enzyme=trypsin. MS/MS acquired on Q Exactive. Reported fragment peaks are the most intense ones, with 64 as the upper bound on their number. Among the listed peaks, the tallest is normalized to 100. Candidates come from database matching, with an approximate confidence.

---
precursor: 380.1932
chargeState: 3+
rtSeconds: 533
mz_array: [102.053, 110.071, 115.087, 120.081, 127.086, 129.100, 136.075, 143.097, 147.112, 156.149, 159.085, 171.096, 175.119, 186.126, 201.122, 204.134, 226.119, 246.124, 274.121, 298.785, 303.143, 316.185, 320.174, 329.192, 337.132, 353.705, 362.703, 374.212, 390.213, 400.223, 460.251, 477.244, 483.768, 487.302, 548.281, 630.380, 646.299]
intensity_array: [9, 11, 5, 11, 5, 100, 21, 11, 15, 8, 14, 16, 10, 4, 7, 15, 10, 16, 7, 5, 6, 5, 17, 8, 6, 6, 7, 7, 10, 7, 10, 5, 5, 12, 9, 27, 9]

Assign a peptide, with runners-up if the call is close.
1. YRVENSWGK (prob. 99%)

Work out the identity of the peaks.
136.075: immonium Y, 320.174: b2, 204.134: y2, 147.112: y1, 390.213: y3, 548.281: b4, 303.143: b2-NH3, 477.244: y4

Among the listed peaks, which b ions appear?
b2 and b4.